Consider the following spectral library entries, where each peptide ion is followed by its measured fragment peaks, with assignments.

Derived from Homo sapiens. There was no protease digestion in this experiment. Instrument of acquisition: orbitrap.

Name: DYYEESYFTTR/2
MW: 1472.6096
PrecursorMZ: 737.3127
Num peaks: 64
110.071 19
111.044 10
113.060 3
119.049 3
120.081 20 imm(F)
129.102 20
133.086 22
136.076 100 imm(Y)
155.070 8
175.119 13 y1
177.087 9
184.073 3
185.092 3
201.124 3
211.144 3
213.087 3
217.082 3 internal-ES
223.108 3
223.166 3
226.119 2
229.166 4
231.098 2 internal-EE-CO
233.092 4
244.166 3
251.103 68 a2
259.093 3 internal-EE
265.119 12 internal-YE-CO
273.120 2
276.167 4 y2
279.098 16 b2
293.114 12 internal-YE
299.139 3
309.155 3
312.156 3
314.135 5
315.177 4
360.188 4 y3-NH3
362.134 2
375.133 3
377.214 7 y3
381.250 4
397.186 3
411.151 4
422.157 2 internal-YEE
429.162 8
485.238 3
491.178 2
507.255 3 y4-NH3
517.273 4
524.283 12 y4
542.245 2
687.346 12 y5
709.371 3
756.367 3 y6-H2O
774.378 37 y6
859.397 2
885.409 7 y7-H2O
903.420 48 y7
1014.454 12 y8-H2O
1032.463 50 y8
1151.503 2
1177.515 3 y9-H2O
1195.526 34 y9
1238.701 2
ID confidence: almost certain, 99%

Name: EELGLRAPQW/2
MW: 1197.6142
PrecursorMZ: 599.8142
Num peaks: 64
110.071 30
115.087 12
120.081 49
129.102 68
130.065 8
132.102 10
133.086 16
136.076 70
143.118 12
159.092 30 imm(W)
171.113 9
175.119 15
184.073 15
185.165 8
188.071 68
195.077 24
201.123 13
203.082 15
205.097 18 y1
213.087 22
215.139 8
226.119 23
227.031 15
231.098 60 a2
233.150 15
241.082 43 b2-H2O
253.166 10
257.124 16
259.093 43 b2
322.187 15
333.155 15 y2
354.166 12 b3-H2O
355.125 16
412.219 8
430.208 8 y3
435.271 16
499.230 9
512.329 8
534.341 27
543.808 19
645.372 13
657.345 24 y5
662.398 40
680.373 28 b6-H2O
698.384 11 b6
708.451 14
723.414 15
736.446 10
751.411 20 b7-H2O
769.426 11 b7
792.431 8
810.426 21 y7-NH3
825.461 27
827.453 100 y7
865.489 11
939.505 17
940.537 68 y8
948.527 15
966.537 28 a9
976.523 17 b9-H2O
994.532 17 b9
1084.598 8
1179.558 10
1197.614 25
ID confidence: almost certain, 99%

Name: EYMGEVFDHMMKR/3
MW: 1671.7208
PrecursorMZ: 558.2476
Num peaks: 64
110.071 36 imm(H)
120.081 96 imm(F)
126.055 6
129.102 47
132.102 6
133.086 17
136.076 100 imm(Y)
143.118 12
154.050 7
155.082 12
159.076 6
166.086 26
171.149 7
173.092 14
175.119 24 y1
184.073 7
188.070 7
189.087 15
195.076 9
199.071 6
201.123 9
213.087 14
216.098 14
217.082 11
231.098 16
241.082 13
243.134 8
244.093 13
247.108 14
249.124 6
257.124 7
265.119 14 a2
298.156 5
310.177 5
315.181 5
317.175 34
318.111 6 internal-MGE
318.145 10
341.137 5
343.161 11
356.142 6
362.134 6
373.134 12
401.167 8
405.154 7
530.330 21
565.297 8 y4
643.414 14
664.296 5
680.350 5
702.351 24 y5
725.358 10
745.422 8
768.387 10
771.473 11
817.379 12 y6
858.505 37
887.453 10
915.453 5
945.598 9
964.448 24 y7
1063.516 6 y8
1087.722 9
1115.703 23
ID confidence: almost certain, 99%